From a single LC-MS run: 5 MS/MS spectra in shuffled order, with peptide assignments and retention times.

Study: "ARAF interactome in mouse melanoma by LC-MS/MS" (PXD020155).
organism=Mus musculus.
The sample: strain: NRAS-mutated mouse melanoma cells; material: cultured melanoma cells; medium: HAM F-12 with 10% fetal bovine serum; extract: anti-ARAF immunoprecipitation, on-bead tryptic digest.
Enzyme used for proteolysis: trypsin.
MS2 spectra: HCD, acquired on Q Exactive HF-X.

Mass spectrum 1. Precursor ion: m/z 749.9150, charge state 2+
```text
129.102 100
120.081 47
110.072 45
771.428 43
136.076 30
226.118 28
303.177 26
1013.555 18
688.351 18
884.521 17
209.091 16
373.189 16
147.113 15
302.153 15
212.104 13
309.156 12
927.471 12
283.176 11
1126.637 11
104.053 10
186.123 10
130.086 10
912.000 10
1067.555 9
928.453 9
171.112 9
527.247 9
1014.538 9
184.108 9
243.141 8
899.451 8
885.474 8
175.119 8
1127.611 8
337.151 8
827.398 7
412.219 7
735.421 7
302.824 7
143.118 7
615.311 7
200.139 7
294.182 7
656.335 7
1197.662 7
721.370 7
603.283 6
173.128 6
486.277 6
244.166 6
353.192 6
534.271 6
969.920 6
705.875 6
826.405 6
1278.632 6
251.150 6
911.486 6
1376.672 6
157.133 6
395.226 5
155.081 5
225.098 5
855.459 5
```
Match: GLMALELPQRWGK
Reliability: confident
Ions assigned: y1 = 147.113 | y6 = 771.428 | y7 = 884.521 | y8 = 1013.555 | y9 = 1126.637 | y10 = 1197.662 | b2 = 171.112 | b3 = 302.153 | b4 = 373.189 | b5 = 486.277 | b6 = 615.311 | y1-H2O = 129.102 | y1-NH3 = 130.086 | y2-H2O = 186.123 | a2 = 143.118 | imm M = 104.053
tR = 68.2 min

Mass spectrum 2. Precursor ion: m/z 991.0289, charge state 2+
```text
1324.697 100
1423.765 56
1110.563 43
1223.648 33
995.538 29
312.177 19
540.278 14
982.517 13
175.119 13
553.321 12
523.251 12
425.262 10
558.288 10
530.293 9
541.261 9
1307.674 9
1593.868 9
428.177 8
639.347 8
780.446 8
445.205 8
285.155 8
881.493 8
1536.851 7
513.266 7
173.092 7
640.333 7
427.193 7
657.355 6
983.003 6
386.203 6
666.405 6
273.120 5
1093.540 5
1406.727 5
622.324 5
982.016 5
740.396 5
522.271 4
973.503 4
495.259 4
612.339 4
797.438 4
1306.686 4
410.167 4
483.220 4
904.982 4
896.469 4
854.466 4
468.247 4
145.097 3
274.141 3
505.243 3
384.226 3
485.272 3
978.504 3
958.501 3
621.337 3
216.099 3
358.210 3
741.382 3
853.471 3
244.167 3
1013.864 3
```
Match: TATNGLVTLDNTNLQIHR
Reliability: confident
Ions assigned: y1 = 175.119 | y2 = 312.177 | y3 = 425.262 | y4 = 553.321 | y5 = 666.405 | y6 = 780.446 | y7 = 881.493 | y8 = 995.538 | y9 = 1110.563 | y10 = 1223.648 | y11 = 1324.697 | y12 = 1423.765 | y13 = 1536.851 | y14 = 1593.868 | y14++ = 797.438 | y15++ = 854.466 | y16++ = 904.982 | b2 = 173.092 | b3 = 274.141 | b5 = 445.205 | b6 = 558.288 | b7 = 657.355 | y8-NH3 = 978.504 | y9-NH3 = 1093.540 | y11-H2O = 1306.686 | y11-NH3 = 1307.674 | y12-NH3 = 1406.727 | y16-NH3++ = 896.469 | b5-H2O = 427.193 | b5-NH3 = 428.177 | b6-H2O = 540.278 | b6-NH3 = 541.261 | b7-H2O = 639.347 | b7-NH3 = 640.333 | b8-H2O = 740.396 | b8-NH3 = 741.382 | b9-H2O = 853.471 | a2 = 145.097 | a6 = 530.293 | parent-H2O++ = 982.016 | parent-NH3++ = 982.517 | internal-TN = 216.099 | internal-TNG = 273.120 | internal-NGL = 285.155 | internal-NGLV = 384.226 | internal-TNGL = 386.203
tR = 58.1 min

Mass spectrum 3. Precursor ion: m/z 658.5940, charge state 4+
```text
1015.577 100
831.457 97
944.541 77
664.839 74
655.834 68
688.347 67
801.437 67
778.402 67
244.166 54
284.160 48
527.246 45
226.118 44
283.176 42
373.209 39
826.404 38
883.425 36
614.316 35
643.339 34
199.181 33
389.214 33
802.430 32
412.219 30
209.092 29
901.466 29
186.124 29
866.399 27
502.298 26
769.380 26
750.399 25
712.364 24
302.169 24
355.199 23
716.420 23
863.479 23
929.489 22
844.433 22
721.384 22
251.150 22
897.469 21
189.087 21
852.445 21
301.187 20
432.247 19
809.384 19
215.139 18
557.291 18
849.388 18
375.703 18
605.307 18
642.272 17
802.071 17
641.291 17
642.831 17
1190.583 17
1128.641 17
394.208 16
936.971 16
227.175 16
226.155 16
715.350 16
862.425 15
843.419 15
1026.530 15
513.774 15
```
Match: SNRAALHLYSNTLNFQISEVEPK
Reliability: confident
Ions assigned: y2 = 244.166 | y3 = 373.209 | y6 = 688.347 | y7 = 801.437 | y8 = 929.489 | y10 = 1190.583 | b7 = 750.399 | b7++ = 375.703 | b8 = 863.479 | b8++ = 432.247 | b9 = 1026.530 | b9++ = 513.774 | b10++ = 557.291 | b11++ = 614.316 | b12++ = 664.839 | b13++ = 721.384 | b14++ = 778.402 | y2-H2O = 226.155 | y3-H2O = 355.199 | y11-H2O++ = 643.339 | b11-H2O++ = 605.307 | b12-H2O++ = 655.834 | b13-H2O++ = 712.364 | b15-NH3++ = 843.419
Looks chimeric with: TSIAIDTIINQK, charge 2, m/z 658.87; its peaks: b2 = 189.087 | b3 = 302.169 | y3 = 389.214 | y4 = 502.298 | y7 = 831.457 | y8 = 944.541 | y9 = 1015.577
tR = 64.2 min

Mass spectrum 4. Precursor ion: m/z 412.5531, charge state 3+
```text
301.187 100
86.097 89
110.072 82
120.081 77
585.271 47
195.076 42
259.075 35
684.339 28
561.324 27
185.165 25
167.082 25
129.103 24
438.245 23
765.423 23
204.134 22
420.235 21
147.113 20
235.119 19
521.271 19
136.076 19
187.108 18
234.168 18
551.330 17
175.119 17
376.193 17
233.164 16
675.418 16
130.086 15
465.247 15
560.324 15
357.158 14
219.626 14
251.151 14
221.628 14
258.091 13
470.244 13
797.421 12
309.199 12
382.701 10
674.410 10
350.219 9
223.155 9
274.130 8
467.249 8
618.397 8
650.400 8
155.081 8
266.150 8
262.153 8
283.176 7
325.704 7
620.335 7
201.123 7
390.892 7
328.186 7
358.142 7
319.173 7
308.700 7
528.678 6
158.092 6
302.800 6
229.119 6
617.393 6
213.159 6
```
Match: [Gln->pyro-Glu]-QM[Oxidation]VIDVLHPGK
Reliability: confident
Ions assigned: y1 = 147.113 | y2 = 204.134 | y3 = 301.187 | y4 = 438.245 | y4++ = 219.626 | y5 = 551.330 | y6 = 650.400 | y6++ = 325.704 | y7 = 765.423 | b2 = 259.075 | b3 = 358.142 | y1-H2O = 129.103 | y1-NH3 = 130.086 | y2-NH3 = 187.108 | y3-H2O = 283.176 | y4-H2O = 420.235 | b2-CH4SO = 195.076 | internal-VID = 328.186 | internal-VLH = 350.219 | internal-DVLH = 465.247 | imm L/I = 86.097 | imm H = 110.072
tR = 45.8 min

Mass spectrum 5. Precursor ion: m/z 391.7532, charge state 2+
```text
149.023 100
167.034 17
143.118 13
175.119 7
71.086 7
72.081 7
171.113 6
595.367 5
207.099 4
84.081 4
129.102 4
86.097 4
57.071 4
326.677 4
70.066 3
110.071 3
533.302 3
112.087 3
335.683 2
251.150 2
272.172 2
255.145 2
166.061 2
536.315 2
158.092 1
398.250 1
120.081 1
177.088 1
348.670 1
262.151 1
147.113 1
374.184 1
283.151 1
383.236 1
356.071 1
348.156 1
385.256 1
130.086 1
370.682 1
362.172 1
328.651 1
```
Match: AVARIPR
Reliability: confident
Ions assigned: y1 = 175.119 | y2 = 272.172 | y3 = 385.256 | b2 = 171.113 | b4 = 398.250 | y1-NH3 = 158.092 | y2-NH3 = 255.145 | y5-NH3 = 595.367 | a2 = 143.118 | parent-NH3++ = 383.236 | imm P = 70.066 | imm V = 72.081 | imm L/I = 86.097 | imm R-NH3 = 112.087
tR = 22.0 min